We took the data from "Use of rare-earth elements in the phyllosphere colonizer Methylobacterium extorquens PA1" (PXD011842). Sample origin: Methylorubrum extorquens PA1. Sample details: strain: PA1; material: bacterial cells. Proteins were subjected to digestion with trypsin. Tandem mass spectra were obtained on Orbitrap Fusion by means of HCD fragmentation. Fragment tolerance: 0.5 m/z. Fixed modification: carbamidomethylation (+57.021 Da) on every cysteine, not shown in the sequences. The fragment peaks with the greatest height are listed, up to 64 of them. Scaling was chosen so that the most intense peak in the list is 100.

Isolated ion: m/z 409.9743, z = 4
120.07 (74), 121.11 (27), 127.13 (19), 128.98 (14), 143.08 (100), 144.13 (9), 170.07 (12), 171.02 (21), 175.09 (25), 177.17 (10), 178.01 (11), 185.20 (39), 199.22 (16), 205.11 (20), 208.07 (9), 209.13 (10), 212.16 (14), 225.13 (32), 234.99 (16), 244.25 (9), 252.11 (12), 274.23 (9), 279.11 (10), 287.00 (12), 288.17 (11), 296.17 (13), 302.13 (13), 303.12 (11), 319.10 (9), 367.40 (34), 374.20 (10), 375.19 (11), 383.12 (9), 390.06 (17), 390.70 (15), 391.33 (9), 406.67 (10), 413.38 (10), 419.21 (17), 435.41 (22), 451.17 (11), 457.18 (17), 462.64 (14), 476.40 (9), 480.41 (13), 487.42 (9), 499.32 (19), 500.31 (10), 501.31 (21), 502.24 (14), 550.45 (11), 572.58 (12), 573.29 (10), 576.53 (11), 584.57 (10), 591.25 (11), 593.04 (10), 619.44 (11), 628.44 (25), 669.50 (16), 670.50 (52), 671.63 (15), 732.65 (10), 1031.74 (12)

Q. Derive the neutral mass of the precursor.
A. 1635.868 Da, i.e. (m/z − 1.00728) × 4.

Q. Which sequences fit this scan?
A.
1. GIVISHANICHFLR (prob. 0.99)

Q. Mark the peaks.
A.
175.09 → y1
435.41 → y3
480.41 → y7++
584.57 → y9++
390.06 → y9+++
171.02 → b2
383.12 → b4
252.11 → b3-H2O
143.08 → a2
120.07 → immonium F

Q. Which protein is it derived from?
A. Amino acid adenylation domain-containing protein (KEC54_22370, A0AAX3WCI5), residues 204 to 217; the same sequence is also encoded elsewhere (other genes: 1).

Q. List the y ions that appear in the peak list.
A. y1, y3, y7 and y9.